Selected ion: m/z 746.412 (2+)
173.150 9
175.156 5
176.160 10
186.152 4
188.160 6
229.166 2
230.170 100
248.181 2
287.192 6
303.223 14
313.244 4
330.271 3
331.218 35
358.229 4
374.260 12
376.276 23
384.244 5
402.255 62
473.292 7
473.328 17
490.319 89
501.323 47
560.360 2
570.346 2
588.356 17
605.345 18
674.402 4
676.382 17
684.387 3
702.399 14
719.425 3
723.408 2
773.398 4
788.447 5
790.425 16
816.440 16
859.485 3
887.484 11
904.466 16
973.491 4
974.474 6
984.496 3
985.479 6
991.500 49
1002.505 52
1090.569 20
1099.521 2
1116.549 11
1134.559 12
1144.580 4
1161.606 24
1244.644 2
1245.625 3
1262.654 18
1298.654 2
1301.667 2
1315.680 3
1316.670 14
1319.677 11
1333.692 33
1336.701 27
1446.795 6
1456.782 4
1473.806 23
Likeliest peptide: (tmt)-TAVSNNADNK(tmt)
ID confidence: very strong, 99%
Elemental formula: C56[13C]8H108N16[15N]2O22
Intensity explained: 77%
Bond coverage: 9 of 9
Protein match: Small ribosomal subunit protein bS20 (rpsT, Q99TR3)
Organism: Staphylococcus aureus
Observed mass: 1490.809 Da
Order not fixed by the main ion series: none
Ions assigned: 376.276 is y1+, 490.319 is y2+, 605.345 is y3+, 676.382 is y4+, 790.425 is y5+, 904.466 is y6+, 991.500 is y7+, 1090.569 is y8+, 1161.606 is y9+, 331.218 is b1+, 402.255 is b2+, 501.323 is b3+, 588.356 is b4+, 702.399 is b5+, 816.440 is b6+, 887.484 is b7+, 1002.505 is b8+, 1116.549 is b9+, 473.292 is y2-NH3+, 773.398 is y5-NH3+, 973.491 is y7-H2O+, 974.474 is y7-NH3+, 1144.580 is y9-NH3+, 384.244 is b2-H2O+, 570.346 is b4-H2O+, 684.387 is b5-H2O+, 984.496 is b8-H2O+, 985.479 is b8-NH3+, 1099.521 is b9-NH3+, 303.223 is a1+, 374.260 is a2+, 473.328 is a3+, 560.360 is a4+, 674.402 is a5+, 788.447 is a6+, 859.485 is a7+, 230.170 is tag ion

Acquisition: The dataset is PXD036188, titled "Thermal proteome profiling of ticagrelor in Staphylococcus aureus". The sample was taken from Staphylococcus aureus. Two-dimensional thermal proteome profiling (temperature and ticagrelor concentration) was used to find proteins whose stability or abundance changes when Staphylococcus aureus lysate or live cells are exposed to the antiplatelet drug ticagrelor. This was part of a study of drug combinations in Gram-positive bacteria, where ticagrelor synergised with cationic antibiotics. Cells or lysate treated with ticagrelor doses, heated across a temperature range; soluble protein collected, processed by modified SP3, trypsin-digested, TMT-labelled, analysed by shotgun LC-MS/MS on a Q Exactive Orbitrap. Sample conditions: tmt mix: ticagrelor doses and temperatures (2D thermal proteome profiling). Proteolysis: trypsin. Analysis was carried out on Q Exactive.